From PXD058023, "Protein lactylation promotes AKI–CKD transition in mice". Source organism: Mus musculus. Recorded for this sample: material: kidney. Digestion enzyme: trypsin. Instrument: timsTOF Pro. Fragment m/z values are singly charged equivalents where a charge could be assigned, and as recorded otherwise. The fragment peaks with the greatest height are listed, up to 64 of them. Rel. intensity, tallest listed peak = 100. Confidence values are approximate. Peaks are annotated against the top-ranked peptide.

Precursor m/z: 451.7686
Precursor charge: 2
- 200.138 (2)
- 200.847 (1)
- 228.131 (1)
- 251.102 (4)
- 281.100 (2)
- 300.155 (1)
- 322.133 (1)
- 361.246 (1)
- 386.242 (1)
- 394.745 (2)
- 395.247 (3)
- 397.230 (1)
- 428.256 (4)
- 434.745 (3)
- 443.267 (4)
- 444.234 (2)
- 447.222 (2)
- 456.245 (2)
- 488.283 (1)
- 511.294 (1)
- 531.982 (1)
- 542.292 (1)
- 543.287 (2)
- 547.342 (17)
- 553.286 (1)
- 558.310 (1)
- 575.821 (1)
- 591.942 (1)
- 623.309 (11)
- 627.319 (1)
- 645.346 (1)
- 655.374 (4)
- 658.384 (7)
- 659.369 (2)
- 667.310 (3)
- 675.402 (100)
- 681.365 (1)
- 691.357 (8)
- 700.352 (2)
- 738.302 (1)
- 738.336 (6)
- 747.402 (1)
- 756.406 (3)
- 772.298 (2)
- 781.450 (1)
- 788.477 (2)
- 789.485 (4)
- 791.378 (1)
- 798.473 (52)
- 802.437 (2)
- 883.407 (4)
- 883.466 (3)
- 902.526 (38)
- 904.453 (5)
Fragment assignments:
- 200.138: a2
- 228.131: b2
- 361.246: y3
- 394.745: y6^2
- 542.292: b4
- 547.342: y4
- 655.374: b5
- 658.384: y5-NH3
- 675.402: y5
- 756.406: b6
- 788.477: y6
- 902.526: parent
Leading candidate: NIQK[Carboxymethyl]ITK 75%